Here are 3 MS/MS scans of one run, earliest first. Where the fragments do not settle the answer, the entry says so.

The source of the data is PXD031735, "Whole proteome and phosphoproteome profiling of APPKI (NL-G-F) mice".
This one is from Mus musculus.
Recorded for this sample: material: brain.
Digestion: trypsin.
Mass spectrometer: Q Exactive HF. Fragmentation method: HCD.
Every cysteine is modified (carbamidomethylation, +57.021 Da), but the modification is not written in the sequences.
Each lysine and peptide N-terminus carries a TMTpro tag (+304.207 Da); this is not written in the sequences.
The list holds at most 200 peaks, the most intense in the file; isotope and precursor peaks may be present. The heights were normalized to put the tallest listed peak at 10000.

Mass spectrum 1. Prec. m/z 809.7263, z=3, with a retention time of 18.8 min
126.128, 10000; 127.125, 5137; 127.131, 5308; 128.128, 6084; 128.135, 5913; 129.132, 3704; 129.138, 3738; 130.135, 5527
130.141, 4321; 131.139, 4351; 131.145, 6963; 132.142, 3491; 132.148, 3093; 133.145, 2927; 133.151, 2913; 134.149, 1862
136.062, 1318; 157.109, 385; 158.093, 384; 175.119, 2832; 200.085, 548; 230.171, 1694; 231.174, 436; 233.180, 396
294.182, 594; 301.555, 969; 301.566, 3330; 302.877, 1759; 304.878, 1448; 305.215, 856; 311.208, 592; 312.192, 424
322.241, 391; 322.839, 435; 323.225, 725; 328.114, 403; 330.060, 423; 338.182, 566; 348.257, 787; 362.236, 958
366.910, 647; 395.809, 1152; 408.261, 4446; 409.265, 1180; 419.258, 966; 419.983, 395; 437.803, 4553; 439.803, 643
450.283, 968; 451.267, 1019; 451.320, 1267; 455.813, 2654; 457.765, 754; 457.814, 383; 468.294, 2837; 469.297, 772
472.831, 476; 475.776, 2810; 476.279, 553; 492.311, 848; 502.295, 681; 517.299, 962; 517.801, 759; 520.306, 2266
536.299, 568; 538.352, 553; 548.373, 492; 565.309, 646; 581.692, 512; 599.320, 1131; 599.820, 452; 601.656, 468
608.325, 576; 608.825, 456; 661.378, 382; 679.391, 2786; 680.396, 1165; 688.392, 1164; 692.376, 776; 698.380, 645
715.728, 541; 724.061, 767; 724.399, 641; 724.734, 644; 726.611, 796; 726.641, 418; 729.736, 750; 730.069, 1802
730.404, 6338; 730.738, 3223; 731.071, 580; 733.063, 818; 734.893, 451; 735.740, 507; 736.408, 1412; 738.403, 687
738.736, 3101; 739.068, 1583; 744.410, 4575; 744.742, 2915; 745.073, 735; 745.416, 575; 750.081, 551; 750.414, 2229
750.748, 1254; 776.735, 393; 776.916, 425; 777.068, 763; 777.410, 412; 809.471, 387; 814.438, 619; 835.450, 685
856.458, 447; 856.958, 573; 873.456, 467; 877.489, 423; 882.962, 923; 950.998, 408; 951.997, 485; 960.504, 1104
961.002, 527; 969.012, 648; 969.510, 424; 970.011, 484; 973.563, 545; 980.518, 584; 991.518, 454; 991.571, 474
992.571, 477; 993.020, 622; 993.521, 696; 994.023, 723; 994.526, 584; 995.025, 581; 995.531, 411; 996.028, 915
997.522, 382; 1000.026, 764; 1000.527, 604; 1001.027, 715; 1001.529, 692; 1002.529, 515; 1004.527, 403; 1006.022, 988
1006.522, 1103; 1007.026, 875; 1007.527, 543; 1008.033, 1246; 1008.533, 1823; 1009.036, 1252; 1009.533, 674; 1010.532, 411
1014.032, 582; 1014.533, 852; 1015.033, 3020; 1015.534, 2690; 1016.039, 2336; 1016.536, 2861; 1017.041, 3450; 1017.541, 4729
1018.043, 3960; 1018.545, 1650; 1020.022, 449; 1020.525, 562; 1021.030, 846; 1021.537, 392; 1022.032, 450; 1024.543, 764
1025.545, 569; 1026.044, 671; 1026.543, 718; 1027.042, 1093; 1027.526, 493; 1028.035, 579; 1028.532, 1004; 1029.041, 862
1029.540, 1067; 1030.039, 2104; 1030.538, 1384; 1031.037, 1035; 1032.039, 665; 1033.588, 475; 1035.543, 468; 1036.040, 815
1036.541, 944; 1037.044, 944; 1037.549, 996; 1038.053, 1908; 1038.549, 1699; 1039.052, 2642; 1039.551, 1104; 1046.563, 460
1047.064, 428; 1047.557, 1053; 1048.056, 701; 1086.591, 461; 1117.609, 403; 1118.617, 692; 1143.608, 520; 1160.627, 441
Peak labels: 175.119 is y(1); 468.294 is y(4); 679.391 is y(6); 1033.588 is y(9); 517.299 is y(9)++; 362.236 is b(1); 419.258 is b(2); 520.306 is b(3); 688.392 is b(5); 157.109 is y(1)-H2O; 158.093 is y(1)-NH3; 450.283 is y(4)-H2O; 451.267 is y(4)-NH3; 565.309 is y(5)-NH3; 502.295 is b(3)-H2O; 814.438 is b(7)-H3PO4; 536.299 is b(9)-H3PO4++; 492.311 is a(3); 776.735 is p-H3PO4+++; 305.215 is whole tag; 126.128 is reporter ion; 127.125 is reporter ion; 127.131 is reporter ion; 128.128 is reporter ion; 128.135 is reporter ion; 129.132 is reporter ion; 129.138 is reporter ion; 130.135 is reporter ion; 130.141 is reporter ion; 131.139 is reporter ion; 131.145 is reporter ion; 132.142 is reporter ion; 132.148 is reporter ion; 133.145 is reporter ion; 133.151 is reporter ion; 134.149 is reporter ion; 469.297 is y(4) iso1; 517.801 is y(9)++ iso1; 680.396 is y(6) iso1; 777.068 is p-H3PO4+++ iso1
ID: GGTPAGS[+79.9663]TRGS[+79.9663]PTRPNPPVR with an M+1 precursor
Est. probability: 50%
Next best: GGTPAGST[+79.9663]RGS[+79.9663]PTRPNPPVR with an M+1 precursor (30%)
The doubt is over which residue is modified.

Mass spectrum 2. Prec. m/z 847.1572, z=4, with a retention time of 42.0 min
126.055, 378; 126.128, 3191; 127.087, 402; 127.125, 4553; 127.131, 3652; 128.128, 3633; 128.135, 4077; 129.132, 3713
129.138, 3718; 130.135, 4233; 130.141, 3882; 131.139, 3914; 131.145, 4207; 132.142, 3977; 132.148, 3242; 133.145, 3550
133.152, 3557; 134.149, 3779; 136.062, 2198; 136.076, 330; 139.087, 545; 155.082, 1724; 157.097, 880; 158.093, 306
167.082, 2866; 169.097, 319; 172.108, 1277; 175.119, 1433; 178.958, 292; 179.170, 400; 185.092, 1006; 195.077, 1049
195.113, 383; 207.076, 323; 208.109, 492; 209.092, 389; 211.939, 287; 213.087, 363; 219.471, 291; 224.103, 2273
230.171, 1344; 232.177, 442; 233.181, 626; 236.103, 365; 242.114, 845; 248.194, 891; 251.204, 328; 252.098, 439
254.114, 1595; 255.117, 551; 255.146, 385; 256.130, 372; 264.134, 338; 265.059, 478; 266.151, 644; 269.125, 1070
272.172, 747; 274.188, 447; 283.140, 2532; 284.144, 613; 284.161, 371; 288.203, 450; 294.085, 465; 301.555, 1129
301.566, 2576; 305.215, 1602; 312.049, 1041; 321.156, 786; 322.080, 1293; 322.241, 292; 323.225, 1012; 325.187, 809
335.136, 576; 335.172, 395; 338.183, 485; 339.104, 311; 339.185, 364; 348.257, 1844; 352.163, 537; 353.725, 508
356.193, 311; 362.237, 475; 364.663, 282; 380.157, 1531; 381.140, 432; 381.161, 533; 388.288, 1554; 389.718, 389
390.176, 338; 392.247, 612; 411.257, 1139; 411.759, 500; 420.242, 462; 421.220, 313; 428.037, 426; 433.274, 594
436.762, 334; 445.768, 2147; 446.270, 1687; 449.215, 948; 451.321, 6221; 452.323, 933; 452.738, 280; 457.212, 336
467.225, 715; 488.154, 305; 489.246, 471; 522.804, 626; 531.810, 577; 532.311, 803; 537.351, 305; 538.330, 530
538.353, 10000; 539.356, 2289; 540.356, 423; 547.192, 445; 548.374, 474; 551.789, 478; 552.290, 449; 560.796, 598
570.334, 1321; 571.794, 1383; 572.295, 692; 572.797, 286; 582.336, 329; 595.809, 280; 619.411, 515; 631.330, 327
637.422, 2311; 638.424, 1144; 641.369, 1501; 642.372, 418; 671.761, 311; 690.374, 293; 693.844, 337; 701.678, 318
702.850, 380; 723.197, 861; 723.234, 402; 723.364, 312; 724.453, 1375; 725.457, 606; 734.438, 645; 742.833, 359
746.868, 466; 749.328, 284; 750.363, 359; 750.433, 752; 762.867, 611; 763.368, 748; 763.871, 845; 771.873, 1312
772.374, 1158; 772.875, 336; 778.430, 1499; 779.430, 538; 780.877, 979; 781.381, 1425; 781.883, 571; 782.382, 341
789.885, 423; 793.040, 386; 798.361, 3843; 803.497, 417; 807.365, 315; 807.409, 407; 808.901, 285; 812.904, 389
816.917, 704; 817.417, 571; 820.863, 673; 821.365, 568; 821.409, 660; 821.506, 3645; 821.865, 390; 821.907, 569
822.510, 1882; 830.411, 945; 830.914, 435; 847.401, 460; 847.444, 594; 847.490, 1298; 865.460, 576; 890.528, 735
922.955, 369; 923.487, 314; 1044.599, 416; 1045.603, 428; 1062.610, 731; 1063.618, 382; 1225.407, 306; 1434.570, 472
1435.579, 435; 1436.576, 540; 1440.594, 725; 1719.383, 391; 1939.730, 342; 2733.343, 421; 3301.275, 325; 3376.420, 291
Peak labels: 451.321 is y(1); 538.353 is y(2); 637.422 is y(3); 724.453 is y(4); 821.506 is y(5); 411.257 is y(5)++; 571.794 is y(8)++; 362.237 is b(1); 433.274 is b(2); 570.334 is b(3); 641.369 is b(4); 778.430 is b(5); 389.718 is b(5)++; 865.460 is b(6); 560.796 is b(9)++; 619.411 is y(3)-H2O; 353.725 is y(4)-H2O++; 803.497 is y(5)-H2O; 890.528 is y(6)-H3PO4; 445.768 is y(6)-H3PO4++; 1044.599 is y(8)-H3PO4; 522.804 is y(8)-H3PO4++; 452.738 is b(7)-H2O++; 551.789 is b(9)-H2O++; 702.850 is b(13)-H2O++; 789.885 is b(15)-H3PO4++; 750.433 is a(5); 224.103 is int(SGP-H2O); 242.114 is int(SGP); 256.130 is int(GPT); 266.151 is int(VPS-H2O); 283.140 is int(PGQ); 284.161 is int(VPS); 322.080 is int(PGS[+79.9663]); 467.225 is int(PSPGQ); 305.215 is whole tag; 126.128 is reporter ion; 127.125 is reporter ion; 127.131 is reporter ion; 128.128 is reporter ion; 128.135 is reporter ion; 129.132 is reporter ion; 129.138 is reporter ion; 130.135 is reporter ion; 130.141 is reporter ion; 131.139 is reporter ion; 131.145 is reporter ion; 132.142 is reporter ion; 132.148 is reporter ion; 133.145 is reporter ion; 133.152 is reporter ion; 134.149 is reporter ion; 284.144 is int(PGQ) iso1; 411.759 is y(5)++ iso1; 446.270 is y(6)-H3PO4++ iso1; 452.323 is y(1) iso1; 539.356 is y(2) iso1; 540.356 is y(2) iso2; 552.290 is b(9)-H2O++ iso1; 572.295 is y(8)++ iso1; 572.797 is y(8)++ iso2; 638.424 is y(3) iso1; 642.372 is b(4) iso1; 725.457 is y(4) iso1; 779.430 is b(5) iso1; 822.510 is y(5) iso1; 1045.603 is y(8)-H3PO4 iso1
ID: GAHAHSGPTSAGSSS[+79.9663]VPSPGQPGS[+79.9663]PSVSK with an M+2 precursor
Est. probability: 25%
Next best: GAHAHSGPTSAGS[+79.9663]SSVPSPGQPGS[+79.9663]PSVSK with an M+2 precursor (20%); GAHAHSGPTSAGSS[+79.9663]SVPSPGQPGS[+79.9663]PSVSK with an M+2 precursor (20%); GAHAHSGPTS[+79.9663]AGSSSVPSPGQPGS[+79.9663]PSVSK with an M+2 precursor (10%)
The doubt is over which residue is modified.

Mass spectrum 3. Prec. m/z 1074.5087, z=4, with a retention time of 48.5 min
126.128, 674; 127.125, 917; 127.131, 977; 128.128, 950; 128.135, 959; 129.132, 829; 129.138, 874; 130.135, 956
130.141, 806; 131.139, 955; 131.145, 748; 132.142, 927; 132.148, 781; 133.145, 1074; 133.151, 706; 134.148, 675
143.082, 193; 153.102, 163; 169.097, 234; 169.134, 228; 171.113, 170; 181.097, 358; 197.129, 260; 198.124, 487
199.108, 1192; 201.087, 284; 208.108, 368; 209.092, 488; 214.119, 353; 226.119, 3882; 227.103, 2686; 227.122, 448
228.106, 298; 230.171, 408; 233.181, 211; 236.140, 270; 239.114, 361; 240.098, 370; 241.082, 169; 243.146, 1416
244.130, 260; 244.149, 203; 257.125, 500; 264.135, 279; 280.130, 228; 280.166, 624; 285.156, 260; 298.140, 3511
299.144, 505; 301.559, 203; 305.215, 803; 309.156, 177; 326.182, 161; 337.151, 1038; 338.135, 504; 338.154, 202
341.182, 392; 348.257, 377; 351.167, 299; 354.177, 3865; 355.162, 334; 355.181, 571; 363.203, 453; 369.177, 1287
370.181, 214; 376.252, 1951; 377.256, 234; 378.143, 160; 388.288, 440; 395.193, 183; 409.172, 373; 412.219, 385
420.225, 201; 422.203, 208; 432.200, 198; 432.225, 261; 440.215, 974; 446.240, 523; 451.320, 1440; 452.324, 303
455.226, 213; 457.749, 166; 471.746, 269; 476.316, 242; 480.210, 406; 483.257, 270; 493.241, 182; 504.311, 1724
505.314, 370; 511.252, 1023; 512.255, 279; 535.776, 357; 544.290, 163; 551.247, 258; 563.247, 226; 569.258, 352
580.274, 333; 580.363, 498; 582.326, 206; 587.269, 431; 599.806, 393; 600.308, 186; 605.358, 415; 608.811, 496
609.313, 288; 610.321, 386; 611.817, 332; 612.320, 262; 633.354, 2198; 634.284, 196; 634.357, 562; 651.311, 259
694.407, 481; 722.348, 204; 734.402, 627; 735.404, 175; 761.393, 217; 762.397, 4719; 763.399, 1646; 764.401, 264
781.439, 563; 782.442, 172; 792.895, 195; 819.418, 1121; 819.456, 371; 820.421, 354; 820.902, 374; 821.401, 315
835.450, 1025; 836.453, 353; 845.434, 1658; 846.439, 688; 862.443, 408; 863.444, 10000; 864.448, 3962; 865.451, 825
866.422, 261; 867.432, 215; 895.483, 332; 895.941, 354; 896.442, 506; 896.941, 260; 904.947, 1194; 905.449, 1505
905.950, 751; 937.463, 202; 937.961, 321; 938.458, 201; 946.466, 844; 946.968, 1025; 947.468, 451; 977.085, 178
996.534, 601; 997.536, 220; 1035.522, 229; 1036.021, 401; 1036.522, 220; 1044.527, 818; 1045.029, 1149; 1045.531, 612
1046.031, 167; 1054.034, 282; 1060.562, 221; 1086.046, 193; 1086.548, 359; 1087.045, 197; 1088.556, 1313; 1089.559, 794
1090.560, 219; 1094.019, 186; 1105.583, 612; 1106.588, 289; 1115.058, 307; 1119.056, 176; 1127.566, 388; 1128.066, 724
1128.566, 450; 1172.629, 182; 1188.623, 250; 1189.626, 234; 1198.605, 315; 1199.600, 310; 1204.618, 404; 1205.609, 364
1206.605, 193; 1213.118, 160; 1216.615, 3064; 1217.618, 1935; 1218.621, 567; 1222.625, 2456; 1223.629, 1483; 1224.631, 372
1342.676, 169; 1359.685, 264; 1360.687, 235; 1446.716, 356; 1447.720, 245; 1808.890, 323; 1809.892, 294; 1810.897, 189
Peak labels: 451.320 is y(1); 580.363 is y(2); 694.407 is y(3); 781.439 is y(4); 895.483 is y(5); 996.534 is y(6); 1222.625 is y(8); 611.817 is y(8)++; 1359.685 is y(9); 1446.716 is y(10); 820.902 is y(12)++; 1808.890 is y(14); 904.947 is y(14)++; 376.252 is b(1); 504.311 is b(2); 633.354 is b(3); 762.397 is b(4); 863.444 is b(5); 1088.556 is b(7); 1216.615 is b(8); 1204.618 is y(8)-H2O; 895.941 is y(14)-H2O++; 896.442 is y(14)-NH3++; 946.466 is y(15)-H3PO4++; 1044.527 is y(17)-H3PO4++; 845.434 is b(5)-H2O; 1198.605 is b(8)-H2O; 348.257 is a(1); 476.316 is a(2); 605.358 is a(3); 734.402 is a(4); 835.450 is a(5); 1060.562 is a(7); 1188.623 is a(8); 143.082 is int(AA); 169.097 is int(PA); 169.134 is int(PV-CO); 171.113 is int(AV); 181.097 is int(TP-H2O); 197.129 is int(PV); 198.124 is int(PQ-CO); 199.108 is int(TP); 201.087 is int(EA); 209.092 is int(PE-H2O); 214.119 is int(AAA); 226.119 is int(PQ); 227.103 is int(PE); 257.125 is int(QQ); 280.130 is int(PEA-H2O); 285.156 is int(AAAA); 298.140 is int(PEA); 337.151 is int(QPE-H2O); 354.177 is int(PQQ); 355.162 is int(QPE); 369.177 is int(PEAA); 378.143 is int(T[+79.9663]PV); 440.215 is int(PEAAA); 455.226 is int(TPQQ); 511.252 is int(PEAAAA); 580.274 is int(PQQPE); 587.269 is int(PAGHSH); 651.311 is int(PQQPEA); 305.215 is whole tag; 126.128 is reporter ion; 127.125 is reporter ion; 127.131 is reporter ion; 128.128 is reporter ion; 128.135 is reporter ion; 129.132 is reporter ion; 129.138 is reporter ion; 130.135 is reporter ion; 130.141 is reporter ion; 131.139 is reporter ion; 131.145 is reporter ion; 132.142 is reporter ion; 132.148 is reporter ion; 133.145 is reporter ion; 133.151 is reporter ion; 134.148 is reporter ion; 227.122 is int(PQ) iso1; 228.106 is int(PE) iso1; 299.144 is int(PEA) iso1; 338.154 is int(QPE-H2O) iso1; 355.181 is int(PQQ) iso1; 370.181 is int(PEAA) iso1; 377.256 is b(1) iso1; 452.324 is y(1) iso1; 505.314 is b(2) iso1; 512.255 is int(PEAAAA) iso1; 612.320 is y(8)++ iso1; 634.357 is b(3) iso1; 735.404 is a(4) iso1; 763.399 is b(4) iso1; 764.401 is b(4) iso2; 782.442 is y(4) iso1; 821.401 is y(12)++ iso1; 836.453 is a(5) iso1; 846.439 is b(5)-H2O iso1; 864.448 is b(5) iso1; 865.451 is b(5) iso2; 896.941 is y(14)-NH3++ iso1; 905.449 is y(14)++ iso1; 905.950 is y(14)++ iso2; 946.968 is y(15)-H3PO4++ iso1; 947.468 is y(15)-H3PO4++ iso2; 997.536 is y(6) iso1; 1045.029 is y(17)-H3PO4++ iso1; 1045.531 is y(17)-H3PO4++ iso2; 1046.031 is y(17)-H3PO4++ iso3; 1089.559 is b(7) iso1; 1090.560 is b(7) iso2; 1189.626 is a(8) iso1; 1199.600 is b(8)-H2O iso1; 1217.618 is b(8) iso1; 1218.621 is b(8) iso2; 1223.629 is y(8) iso1; 1224.631 is y(8) iso2; 1360.687 is y(9) iso1; 1447.720 is y(10) iso1; 1809.892 is y(14) iso1; 1810.897 is y(14) iso2
ID: AQEETPQQPEAAAAVTT[+79.9663]PVT[+79.9663]PAGHSHPETNSNEK with an M+2 precursor
Est. probability: 80%
Next best: AQEETPQQPEAAAAVT[+79.9663]TPVT[+79.9663]PAGHSHPETNSNEK with an M+2 precursor (20%)
The doubt is over which residue is modified.
Species: Mus musculus